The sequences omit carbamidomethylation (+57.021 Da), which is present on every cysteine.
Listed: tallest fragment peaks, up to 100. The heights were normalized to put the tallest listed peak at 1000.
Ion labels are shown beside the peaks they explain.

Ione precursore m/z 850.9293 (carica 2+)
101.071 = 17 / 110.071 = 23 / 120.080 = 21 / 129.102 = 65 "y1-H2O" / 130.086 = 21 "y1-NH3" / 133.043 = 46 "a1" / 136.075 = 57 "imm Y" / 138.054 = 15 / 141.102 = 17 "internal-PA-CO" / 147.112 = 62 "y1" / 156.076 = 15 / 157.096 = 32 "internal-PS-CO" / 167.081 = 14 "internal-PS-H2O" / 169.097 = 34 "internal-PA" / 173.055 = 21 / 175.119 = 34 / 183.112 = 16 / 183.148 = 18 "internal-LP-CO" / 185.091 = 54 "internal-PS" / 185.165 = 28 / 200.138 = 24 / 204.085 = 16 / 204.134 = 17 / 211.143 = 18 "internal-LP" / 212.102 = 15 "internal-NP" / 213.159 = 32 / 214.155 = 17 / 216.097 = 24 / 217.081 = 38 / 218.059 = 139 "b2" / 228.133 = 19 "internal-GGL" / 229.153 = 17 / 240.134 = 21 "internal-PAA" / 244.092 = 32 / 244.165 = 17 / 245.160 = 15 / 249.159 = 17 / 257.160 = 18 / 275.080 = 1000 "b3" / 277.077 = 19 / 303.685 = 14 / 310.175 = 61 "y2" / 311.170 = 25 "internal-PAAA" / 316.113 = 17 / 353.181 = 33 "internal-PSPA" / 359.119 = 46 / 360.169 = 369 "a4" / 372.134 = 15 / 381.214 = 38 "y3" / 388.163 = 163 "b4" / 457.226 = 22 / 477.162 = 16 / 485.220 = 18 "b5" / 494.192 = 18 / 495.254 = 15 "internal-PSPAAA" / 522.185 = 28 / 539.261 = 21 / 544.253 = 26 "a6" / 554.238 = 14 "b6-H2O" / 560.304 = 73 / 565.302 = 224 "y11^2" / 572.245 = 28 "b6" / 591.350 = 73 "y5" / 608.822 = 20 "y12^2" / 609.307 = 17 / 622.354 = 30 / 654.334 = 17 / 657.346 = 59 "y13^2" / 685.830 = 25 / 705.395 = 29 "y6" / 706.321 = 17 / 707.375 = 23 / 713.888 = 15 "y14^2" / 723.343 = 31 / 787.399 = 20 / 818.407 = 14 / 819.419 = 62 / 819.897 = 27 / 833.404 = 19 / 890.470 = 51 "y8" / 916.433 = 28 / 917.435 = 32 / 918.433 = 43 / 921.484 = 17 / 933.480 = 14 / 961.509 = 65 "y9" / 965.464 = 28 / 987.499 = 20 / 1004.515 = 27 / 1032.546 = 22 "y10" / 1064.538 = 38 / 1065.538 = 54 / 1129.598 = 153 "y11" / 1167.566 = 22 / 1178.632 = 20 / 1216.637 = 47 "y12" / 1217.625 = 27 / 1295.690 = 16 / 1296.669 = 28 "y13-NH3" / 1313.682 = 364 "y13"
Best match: CGGLPSPAAANNPLAYK
Confidence: 99%
Mods: only the fixed ones
Chemical formula: C74H117N21O23S
Calculated mass: 1699.8352 Da
Residues whose order the peaks leave open: C1-G2, A10-N11, P13-L14

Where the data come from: The origin of the sample is Arabidopsis thaliana. Conditions of this sample: material: anthers; time: flower stage 12-15; genotype: wild type; extract: anti-FLAG immunoprecipitation. Proteins were cut into peptides with trypsin. How were the spectra acquired? On LTQ, using HCD.